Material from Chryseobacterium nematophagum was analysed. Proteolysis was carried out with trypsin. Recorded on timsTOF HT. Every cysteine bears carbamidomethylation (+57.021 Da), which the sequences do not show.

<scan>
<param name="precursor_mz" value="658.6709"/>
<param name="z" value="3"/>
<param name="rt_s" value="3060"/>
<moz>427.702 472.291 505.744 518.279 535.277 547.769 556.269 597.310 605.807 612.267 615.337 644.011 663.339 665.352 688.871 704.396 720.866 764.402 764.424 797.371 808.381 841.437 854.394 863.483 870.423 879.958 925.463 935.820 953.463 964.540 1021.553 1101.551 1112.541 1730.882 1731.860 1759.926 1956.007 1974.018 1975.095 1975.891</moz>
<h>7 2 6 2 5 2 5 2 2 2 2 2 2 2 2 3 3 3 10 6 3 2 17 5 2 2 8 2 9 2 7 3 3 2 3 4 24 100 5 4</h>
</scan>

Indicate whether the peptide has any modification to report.
Negative.

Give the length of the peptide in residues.
18 residues long.

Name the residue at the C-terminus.
Lysine, i.e. K.

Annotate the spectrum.
1974.018 (prec) | 854.394 (b8) | 764.424 (y6) | 953.463 (b9) | 925.463 (a9) | 427.702 (b8^2) | 1021.553 (y9) | 797.371 (b7) | 505.744 (b10^2) | 535.277 (b5) | 863.483 (y7) | 556.269 (b11^2) | 1730.882 (y16) | 605.807 (b12^2) | 964.540 (y8) | 665.352 (y5)

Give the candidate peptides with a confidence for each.
  SRPGHFDGVGTVVEELFK (confidence 99%)

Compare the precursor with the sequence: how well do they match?
The calculated m/z is 658.6742, so the error is -5.0 ppm.

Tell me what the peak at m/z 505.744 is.
m/z 505.744: b10^2, the first 10 residues (SRPGHFDGVG), charge 2+.

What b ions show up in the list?
b5, b7, b8, b9, b10, b11 and b12.